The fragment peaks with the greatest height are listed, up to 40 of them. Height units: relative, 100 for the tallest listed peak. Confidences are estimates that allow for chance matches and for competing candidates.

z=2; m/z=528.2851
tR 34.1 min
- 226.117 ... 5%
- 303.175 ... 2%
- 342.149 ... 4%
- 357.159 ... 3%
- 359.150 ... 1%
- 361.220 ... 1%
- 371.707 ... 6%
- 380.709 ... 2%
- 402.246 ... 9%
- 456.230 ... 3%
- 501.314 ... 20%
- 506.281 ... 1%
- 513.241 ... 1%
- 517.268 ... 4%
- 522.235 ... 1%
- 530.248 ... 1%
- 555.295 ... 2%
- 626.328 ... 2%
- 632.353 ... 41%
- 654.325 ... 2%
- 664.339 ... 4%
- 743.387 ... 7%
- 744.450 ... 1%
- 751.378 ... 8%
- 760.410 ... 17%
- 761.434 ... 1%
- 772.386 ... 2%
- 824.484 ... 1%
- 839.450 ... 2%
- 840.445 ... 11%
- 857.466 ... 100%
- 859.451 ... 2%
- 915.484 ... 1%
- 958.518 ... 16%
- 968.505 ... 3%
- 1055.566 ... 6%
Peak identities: 303.18 -> y3 | 402.25 -> y4 | 501.31 -> y5 | 632.35 -> y6 | 760.41 -> y7 | 380.71 -> y7²⁺ | 857.47 -> y8 | 958.52 -> y9 | 654.33 -> b6 | 743.39 -> y7-NH3 | 840.45 -> y8-NH3 | 626.33 -> a6 | 1055.57 -> p | 226.12 -> PQ internal | 357.16 -> PQM internal | 555.30 -> PQMVV internal
Candidates:
#1 PTPQMVVAGR [confident, 99%]
Calculated monoisotopic mass: 1054.5593 Da
Bond coverage: 7 of 9
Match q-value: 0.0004
Specificity: one end was not made by the enzyme
Stretches of unproven order: A8-R10

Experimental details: The sample is from Caulobacter vibrioides NA1000. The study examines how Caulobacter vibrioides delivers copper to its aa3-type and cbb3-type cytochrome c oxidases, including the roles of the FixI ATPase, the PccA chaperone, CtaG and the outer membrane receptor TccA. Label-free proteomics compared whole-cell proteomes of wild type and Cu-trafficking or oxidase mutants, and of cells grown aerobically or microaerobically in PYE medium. Recorded for this sample: strain: NA1000; material: whole cells. The proteins had been digested by trypsin. The experiment used timsTOF Pro as its mass spectrometer.